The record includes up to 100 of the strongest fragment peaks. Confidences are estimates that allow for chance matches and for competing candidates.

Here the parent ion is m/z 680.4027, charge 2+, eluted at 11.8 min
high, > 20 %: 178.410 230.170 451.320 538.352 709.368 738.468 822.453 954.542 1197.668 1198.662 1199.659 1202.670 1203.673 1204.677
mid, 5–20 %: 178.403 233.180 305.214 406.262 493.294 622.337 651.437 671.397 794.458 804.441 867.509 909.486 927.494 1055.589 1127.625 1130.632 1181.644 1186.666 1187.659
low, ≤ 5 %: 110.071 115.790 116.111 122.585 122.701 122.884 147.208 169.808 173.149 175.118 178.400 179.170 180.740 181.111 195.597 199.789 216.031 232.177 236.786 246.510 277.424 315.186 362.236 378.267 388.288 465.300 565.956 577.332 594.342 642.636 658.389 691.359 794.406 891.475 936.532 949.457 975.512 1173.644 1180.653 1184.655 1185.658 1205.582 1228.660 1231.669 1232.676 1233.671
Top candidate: (tmtpro)-TSESLSK(tmtpro)
Confidence: confident
Precursor mass error: +0.4 ppm | Matched intensity: 29% | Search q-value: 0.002 | Observed mass: 1358.791 Da
Fragment matches: 305.21 tag ion, 378.27 a1, 406.26 b1, 451.32 y1, 465.30 a2, 493.29 b2, 538.35 y2, 594.34 a3, 622.34 b3, 651.44 y3, 671.40 p-H2O(2+), 691.36 b4-H2O, 709.37 b4, 738.47 y4, 794.46 a5, 804.44 b5-H2O, 822.45 b5, 867.51 y5, 891.48 b6-H2O, 909.49 b6, 936.53 y6-H2O, 954.54 y6

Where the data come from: The biological source of the sample is Homo sapiens. For digestion, trypsin was used. Mass spectrometer Orbitrap Fusion Lumos, fragmentation HCD.